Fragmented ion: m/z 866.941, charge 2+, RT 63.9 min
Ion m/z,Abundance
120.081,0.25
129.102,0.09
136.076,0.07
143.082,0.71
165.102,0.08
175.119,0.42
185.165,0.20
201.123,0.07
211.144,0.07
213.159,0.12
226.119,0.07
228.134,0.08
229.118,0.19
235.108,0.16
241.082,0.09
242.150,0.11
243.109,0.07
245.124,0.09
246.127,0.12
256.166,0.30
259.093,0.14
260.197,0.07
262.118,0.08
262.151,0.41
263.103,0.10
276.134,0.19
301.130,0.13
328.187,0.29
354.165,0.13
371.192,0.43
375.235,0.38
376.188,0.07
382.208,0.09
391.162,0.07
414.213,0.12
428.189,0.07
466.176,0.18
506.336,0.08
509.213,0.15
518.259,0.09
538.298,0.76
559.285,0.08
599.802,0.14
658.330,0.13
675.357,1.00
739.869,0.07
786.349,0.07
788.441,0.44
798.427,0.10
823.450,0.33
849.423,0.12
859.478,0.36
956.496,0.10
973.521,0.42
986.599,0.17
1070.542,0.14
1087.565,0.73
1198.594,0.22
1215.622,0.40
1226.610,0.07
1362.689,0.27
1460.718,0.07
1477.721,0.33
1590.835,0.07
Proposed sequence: (+43.01)-VLDFQNNAIHYISR
How sure: 0.99
Other contenders: n/a
Intensity explained: 74%
Backbone bonds with an ion: 13 of 13
Protein: CD180 antigen (CD180, Q99467)
Residues: 177-190
Taxon: Homo sapiens
Stretches of unproven order: none
Peak identities:
- y5, 675.357
- y4, 538.298
- y9, 1087.565
- b1, 143.082
- y6, 788.441
- b3, 371.192
- y8, 973.521
- y1, 175.119
- y2, 262.151
- y10, 1215.622
- y3, 375.235
- y7, 859.478
- y12, 1477.721
- b2, 256.166
- y11, 1362.689
- immonium F, 120.081
- y10-NH3, 1198.594
- int LD, 229.118
- int FQ, 276.134
- int DF-CO, 235.108
- y10-NH3 2+, 599.802
- y9-NH3, 1070.542
- y5-NH3, 658.330
- int HY, 301.130
- int IHY, 414.213
- int DF, 263.103
- y8-NH3, 956.496
- y2-NH3, 245.124
- b4, 518.259
- int DFQ, 391.162
- int LDF, 376.188
- int QNNA, 428.189
- int IS, 201.123
- int QN, 243.109
- immonium Y, 136.076

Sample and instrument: The biological material was derived from Homo sapiens. Sample conditions: clinical group: histologically normal; time: adult; material: monocytes; extract: basic reversed-phase peptide fractionation; method: basic reversed-phase fractionation, LTQ Orbitrap Elite; fraction: 03. enzyme=trypsin. Ions fragmented via HCD.